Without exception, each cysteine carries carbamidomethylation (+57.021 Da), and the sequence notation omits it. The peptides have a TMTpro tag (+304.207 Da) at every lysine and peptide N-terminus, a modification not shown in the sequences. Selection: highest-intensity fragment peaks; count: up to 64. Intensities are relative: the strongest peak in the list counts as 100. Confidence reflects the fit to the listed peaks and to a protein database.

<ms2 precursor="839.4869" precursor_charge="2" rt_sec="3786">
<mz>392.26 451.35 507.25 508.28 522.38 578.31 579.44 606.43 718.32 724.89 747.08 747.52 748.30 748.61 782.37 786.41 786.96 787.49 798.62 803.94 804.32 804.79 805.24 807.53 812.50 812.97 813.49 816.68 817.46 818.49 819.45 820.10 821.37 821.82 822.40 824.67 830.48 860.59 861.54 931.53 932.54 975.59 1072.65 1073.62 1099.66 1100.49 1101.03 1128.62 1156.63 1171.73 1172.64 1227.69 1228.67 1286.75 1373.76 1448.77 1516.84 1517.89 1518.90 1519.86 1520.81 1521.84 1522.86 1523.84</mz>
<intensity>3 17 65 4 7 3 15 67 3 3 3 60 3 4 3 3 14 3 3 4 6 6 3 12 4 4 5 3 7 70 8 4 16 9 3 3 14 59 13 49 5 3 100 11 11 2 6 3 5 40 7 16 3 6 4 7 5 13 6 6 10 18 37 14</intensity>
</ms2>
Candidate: SDVPDLPAGAK
Assignment confidence: confident
Chemical formula: C62[13C]14H126N14[15N]4O23
Error: -0.1 ppm
Matched intensity: 73%
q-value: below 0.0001
Source protein: Carrier domain-containing protein (KY5_2298c, A0A291Q723)
Position in protein: 1522-1532
Peak assignments: b(1) = 392.26, y(1) = 451.35, b(2) = 507.25, b(2) iso1 = 508.28, y(2) = 522.38, a(3) = 578.31, y(3) = 579.44, b(3) = 606.43, y(5) = 747.52, b(5) = 818.49, b(5) iso1 = 819.45, p-H2O^2 = 830.48, y(6) = 860.59, y(6) iso1 = 861.54, b(6) = 931.53, b(6) iso1 = 932.54, y(7) = 975.59, y(8) = 1072.65, y(8) iso1 = 1073.62, b(8) = 1099.66, b(8) iso1 = 1100.49, a(9) = 1128.62, b(9) = 1156.63, y(9) = 1171.73, y(9) iso1 = 1172.64, b(10) = 1227.69, b(10) iso1 = 1228.67, y(10) = 1286.75

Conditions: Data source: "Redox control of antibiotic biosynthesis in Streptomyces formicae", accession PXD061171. The sample material stems from Streptomyces formicae. Experimental condition: material: whole-cell biomass; medium: SFM agar; time: 5 days growth. Proteins were digested with trypsin. Fragment spectra were generated by CID and measured on Orbitrap Eclipse. Fragment tolerance: 0.5 m/z.